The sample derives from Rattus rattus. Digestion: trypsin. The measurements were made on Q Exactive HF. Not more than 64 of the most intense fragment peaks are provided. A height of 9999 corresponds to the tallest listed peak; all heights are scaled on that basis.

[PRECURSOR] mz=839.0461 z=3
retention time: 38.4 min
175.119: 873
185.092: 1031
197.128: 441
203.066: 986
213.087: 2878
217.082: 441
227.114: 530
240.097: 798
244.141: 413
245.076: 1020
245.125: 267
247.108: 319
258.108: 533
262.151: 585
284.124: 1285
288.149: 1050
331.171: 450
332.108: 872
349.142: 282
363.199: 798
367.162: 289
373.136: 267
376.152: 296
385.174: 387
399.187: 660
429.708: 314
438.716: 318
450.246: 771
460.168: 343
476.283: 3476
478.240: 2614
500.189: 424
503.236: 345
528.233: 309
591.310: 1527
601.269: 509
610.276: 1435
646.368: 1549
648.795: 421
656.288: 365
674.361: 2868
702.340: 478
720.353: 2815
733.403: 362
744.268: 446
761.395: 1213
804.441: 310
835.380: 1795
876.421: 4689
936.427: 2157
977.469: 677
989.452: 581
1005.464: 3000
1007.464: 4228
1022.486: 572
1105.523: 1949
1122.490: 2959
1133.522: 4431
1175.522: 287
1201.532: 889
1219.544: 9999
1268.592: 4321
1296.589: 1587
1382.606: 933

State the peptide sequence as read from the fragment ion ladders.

The precursor appears at m/z 839.0461 with charge 3+; its neutral mass is 2514.116 Da.

y-ion series, C-terminus onward, starting at 19.018 (water plus a proton):
y1 175.119: +156.101 = R
y2 262.151: +87.032 = S
y3 363.199: +101.048 = T
y4 476.283: +113.084 = L/I
y5 591.310: +115.027 = D
y6 720.353: +129.043 = E
y7 835.380: +115.027 = D
y8 936.427: +101.047 = T
y9 1007.464: +71.037 = A
y10 1122.490: +115.026 = D
y11 1219.544: +97.054 = P
y12 1382.606: +163.062 = Y
Last y -> MH+ (whole peptide): 1132.52 = residues left unassigned

For the b series, read from the N-terminus and start from a proton (1.007):
b2 244.141: +243.134 = possibly D + K, or R + S
b3 331.171: +87.030 = S
b4 478.240: +147.069 = F
b6 674.361: +196.121 = possibly P + V
b7 761.395: +87.034 = S
b8 876.421: +115.026 = D
b9 1005.464: +129.043 = E
b10 1133.522: +128.058 = Q
b11 1296.589: +163.067 = Y

These singly charged ions give only part of the sequence: [243.134 Da]SF[196.121 Da]SDEQYPDATDEDLTSR. L stands for leucine or isoleucine, which have the same mass.

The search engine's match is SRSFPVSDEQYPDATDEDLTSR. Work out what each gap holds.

243.134: SR, 243.133 by calculation
196.121: PV, 196.121 by calculation
Whole peptide: calculated 2514.115 Da, measured 2514.116.

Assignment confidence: 0.99
Labelled peaks: 1219.544: y11; 876.421: b8; 1133.522: b10; 1268.592: a11; 1007.464: y9; 476.283: y4; 1005.464: b9; 1122.490: y10; 213.087: PD internal; 674.361: b6; 720.353: y6; 478.240: b4; 936.427: y8; 1105.523: a10; 835.380: y7; 1296.589: b11; 646.368: a6; 591.310: y5; 610.276: y11 2+; 284.124: PDA internal; 761.395: b7; 288.149: b5 2+; 185.092: PD-CO internal; 245.076: DE internal; 203.066: SD internal; 1382.606: y12; 1201.532: y11-H2O; 175.119: y1; 332.108: SDE internal; 363.199: y3; 240.097: EQ-H2O internal; 450.246: a4; 977.469: a9; 399.187: PVSD internal; 262.151: y2; 989.452: y9-H2O; 258.108: EQ internal; 227.114: b2-NH3; 601.269: y11-H2O 2+; 702.340: y6-H2O; 331.171: b3; 197.128: PV internal; 217.082: TD internal; 648.795: b11 2+; 244.141: b2; 385.174: PDAT internal; 656.288: PVSDEQ internal; 733.403: a7; 503.236: b9 2+; 460.168: SDEQ internal; 438.716: b8 2+; 429.708: b8-H2O 2+; 528.233: PVSDE internal; 376.152: YPD internal; 373.136: DEQ internal; 245.125: y2-NH3